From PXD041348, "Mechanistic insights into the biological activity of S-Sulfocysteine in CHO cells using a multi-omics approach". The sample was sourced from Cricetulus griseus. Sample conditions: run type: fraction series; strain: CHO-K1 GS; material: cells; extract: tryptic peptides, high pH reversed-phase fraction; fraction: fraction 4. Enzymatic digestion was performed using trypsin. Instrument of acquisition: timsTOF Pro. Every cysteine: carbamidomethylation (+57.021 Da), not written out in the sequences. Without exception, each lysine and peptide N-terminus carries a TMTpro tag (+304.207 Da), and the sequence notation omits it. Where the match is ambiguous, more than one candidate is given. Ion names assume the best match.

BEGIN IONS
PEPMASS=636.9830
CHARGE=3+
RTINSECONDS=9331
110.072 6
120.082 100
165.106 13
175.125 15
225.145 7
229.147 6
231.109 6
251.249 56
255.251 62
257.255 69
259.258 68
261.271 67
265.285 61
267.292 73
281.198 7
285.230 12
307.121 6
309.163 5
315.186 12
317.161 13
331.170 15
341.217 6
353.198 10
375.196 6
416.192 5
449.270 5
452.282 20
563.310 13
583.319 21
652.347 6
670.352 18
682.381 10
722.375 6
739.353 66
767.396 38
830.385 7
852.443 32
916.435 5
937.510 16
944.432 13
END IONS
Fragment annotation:
mz,ion
739.353,y6
852.443,y7
452.282,b1
583.319,b2
670.352,b3
830.385,b4
944.432,b5
652.347,b3-18
916.435,a5
341.217,internal NLI
120.082,Imm-F
Interpretation: FMSCNLITGMFQR, probability 0.99
PTMs: only the fixed ones | Calculated monoisotopic mass: 1907.9381 Da | Bonds covered: 7 of 12 | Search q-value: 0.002 | Neutral mass: 1907.927 Da | Termini: one end was not made by the enzyme | Stretches of unproven order: T8-R13